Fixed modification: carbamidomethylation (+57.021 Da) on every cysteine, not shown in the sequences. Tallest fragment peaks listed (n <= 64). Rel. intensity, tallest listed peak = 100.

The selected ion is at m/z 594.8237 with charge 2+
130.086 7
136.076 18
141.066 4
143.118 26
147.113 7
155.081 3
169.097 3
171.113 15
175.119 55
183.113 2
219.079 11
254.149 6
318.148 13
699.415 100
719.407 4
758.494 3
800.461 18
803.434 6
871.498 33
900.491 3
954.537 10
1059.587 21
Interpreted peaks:
m/z 175.119: y1 +R
m/z 699.415: y6
m/z 800.461: y7 +T
m/z 871.498: y8 +A
m/z 171.113: b2 +GL
m/z 318.148: b3 +M[+15.9949]
m/z 954.537: y9-64
m/z 254.149: b3-64
m/z 143.118: a2
m/z 169.097: internal-PA
m/z 219.079: internal-M[+15.9949]A
Candidates: {"GLM[+15.9949]ATPAKLN[+0.9840]R": 0.95}
PTMs: oxidation on M3 and deamidation on N10
Elemental formula: C50H89N15O16S
Bonds covered: 5 of 10

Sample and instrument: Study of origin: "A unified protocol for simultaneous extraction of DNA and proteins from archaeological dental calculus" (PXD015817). The biological material was derived from Homo sapiens. Conditions of this sample: material: archaeological dental calculus. The digesting enzyme was trypsin. Run on Q Exactive.